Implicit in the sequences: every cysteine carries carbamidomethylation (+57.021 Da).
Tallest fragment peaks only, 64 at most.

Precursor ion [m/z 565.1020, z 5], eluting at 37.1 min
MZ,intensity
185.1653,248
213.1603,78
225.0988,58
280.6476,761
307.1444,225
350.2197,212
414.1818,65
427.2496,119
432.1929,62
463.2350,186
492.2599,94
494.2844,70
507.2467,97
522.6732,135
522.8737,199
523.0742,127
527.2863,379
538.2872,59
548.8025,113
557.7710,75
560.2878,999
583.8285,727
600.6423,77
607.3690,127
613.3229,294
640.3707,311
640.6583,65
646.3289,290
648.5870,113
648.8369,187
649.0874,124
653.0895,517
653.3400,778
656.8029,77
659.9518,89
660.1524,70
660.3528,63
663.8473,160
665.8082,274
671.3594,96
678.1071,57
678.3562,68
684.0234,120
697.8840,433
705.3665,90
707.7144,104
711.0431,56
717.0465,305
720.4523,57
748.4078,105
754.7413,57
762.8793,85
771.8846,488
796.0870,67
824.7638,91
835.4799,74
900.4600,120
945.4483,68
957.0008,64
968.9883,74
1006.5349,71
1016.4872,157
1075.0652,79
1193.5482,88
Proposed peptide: IVHSSMTRAIETTDIISRHLPGVCK [very high, 99%]
Modified residues: only the fixed ones; Calculated monoisotopic mass: 2820.4739 Da; Precursor mass error: -0.1 ppm; Share of listed intensity explained: 63%; Taxon: Homo sapiens; Observed mass: 2820.474 Da; Residues whose order the peaks leave open: I1-V2, S4-A9, S17-R18, G22-V23, C24-K25
Assigned peaks:
185.17: a2
213.16: b2
225.10: internal HS
280.65: y5++
307.14: y2
350.22: b3
414.18: internal PGVC
427.25: y11+++
463.24: y4
492.26: b9++
494.28: internal ISRH
522.67: y23^5
522.87: y23^5 M+1
523.07: y23^5 M+2
527.29: y9++
548.80: b10++
560.29: y5
583.83: y10++
613.32: b11++
640.37: y11++
663.85: b12++
671.36: b18+++
697.88: y12++
705.37: b13-H2O++
717.05: b19+++
748.41: y13++
754.74: b20+++
762.88: b14-H2O++
771.88: b14++
824.76: y22+++
1006.53: b18++
1075.07: b19++

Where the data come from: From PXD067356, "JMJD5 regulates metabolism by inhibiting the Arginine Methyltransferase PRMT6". The study's record names Homo sapiens and Mus musculus. Sample conditions: genotype: JMJD5 wild type. The peptides result from digestion with trypsin. Setup: Orbitrap Fusion Lumos, HCD.